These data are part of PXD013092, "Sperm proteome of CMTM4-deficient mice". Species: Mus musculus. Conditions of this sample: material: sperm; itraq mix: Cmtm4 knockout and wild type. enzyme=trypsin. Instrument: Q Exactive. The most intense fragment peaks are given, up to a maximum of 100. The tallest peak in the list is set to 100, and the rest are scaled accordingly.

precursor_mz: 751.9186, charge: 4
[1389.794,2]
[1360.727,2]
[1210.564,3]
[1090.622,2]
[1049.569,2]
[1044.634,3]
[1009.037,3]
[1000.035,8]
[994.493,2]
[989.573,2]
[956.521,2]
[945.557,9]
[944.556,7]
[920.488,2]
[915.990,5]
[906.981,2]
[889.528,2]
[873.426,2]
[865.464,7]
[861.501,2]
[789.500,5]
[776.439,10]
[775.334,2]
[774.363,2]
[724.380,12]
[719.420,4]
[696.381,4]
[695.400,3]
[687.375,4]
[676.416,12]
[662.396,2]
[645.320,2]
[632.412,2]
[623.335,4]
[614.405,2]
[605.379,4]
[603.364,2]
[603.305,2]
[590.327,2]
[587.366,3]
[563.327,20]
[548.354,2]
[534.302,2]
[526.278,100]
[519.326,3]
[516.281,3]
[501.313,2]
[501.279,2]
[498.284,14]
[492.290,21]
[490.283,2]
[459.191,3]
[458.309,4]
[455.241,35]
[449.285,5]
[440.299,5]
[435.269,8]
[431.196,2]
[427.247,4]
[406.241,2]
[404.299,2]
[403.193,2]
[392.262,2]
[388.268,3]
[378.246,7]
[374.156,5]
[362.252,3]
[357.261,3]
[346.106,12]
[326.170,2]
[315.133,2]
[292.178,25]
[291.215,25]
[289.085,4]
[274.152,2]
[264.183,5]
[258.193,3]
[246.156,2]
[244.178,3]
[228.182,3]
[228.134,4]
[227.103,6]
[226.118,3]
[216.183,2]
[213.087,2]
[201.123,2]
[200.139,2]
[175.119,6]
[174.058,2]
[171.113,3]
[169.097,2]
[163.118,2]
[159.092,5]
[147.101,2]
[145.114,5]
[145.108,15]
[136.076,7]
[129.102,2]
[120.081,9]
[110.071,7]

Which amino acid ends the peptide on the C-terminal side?
The residue is lysine (K).

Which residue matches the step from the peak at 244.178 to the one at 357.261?
The residue mass of leucine or isoleucine (L/I) is 113.084, which matches the gap of 113.083.

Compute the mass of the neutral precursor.
It is 3003.645 Da, since (m/z − 1.00728) × 4 gives that value.

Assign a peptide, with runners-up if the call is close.
(itraq4)-VLTFALSEEVRPQDTVSVIGGVAGGSK(itraq4)
Confidence: very strong

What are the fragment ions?
| m/z | ion |
|---|---|
| 291.215 | y1 |
| 378.246 | y2 |
| 435.269 | y3 |
| 492.290 | y4 |
| 563.327 | y5 |
| 662.396 | y6 |
| 719.420 | y7 |
| 776.439 | y8 |
| 889.528 | y9 |
| 244.178 | b1 |
| 357.261 | b2 |
| 458.309 | b3 |
| 605.379 | b4 |
| 676.416 | b5 |
| 789.500 | b6 |
| 1389.794 | b11 |
| 695.400 | b11^2 |
| 865.464 | b14^2 |
| 915.990 | b15^2 |
| 1009.037 | b17^2 |
| 687.375 | y14-17^2 |
| 440.299 | b3-18 |
| 587.366 | b4-18 |
| 906.981 | b15-18^2 |
| 956.521 | b16-18^2 |
| 1000.035 | b17-18^2 |
| 1049.569 | b18-18^2 |
| 216.183 | a1 |
| 228.134 | internal IGG |
| 120.081 | Imm-F |
| 145.108 | intact tag |

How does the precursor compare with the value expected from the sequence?
Error in ppm: -1.0 (calculated m/z 751.9194).

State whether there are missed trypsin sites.
No missed sites.

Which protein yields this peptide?
Puromycin-sensitive aminopeptidase (Npepps, Q11011), residues 796 to 822.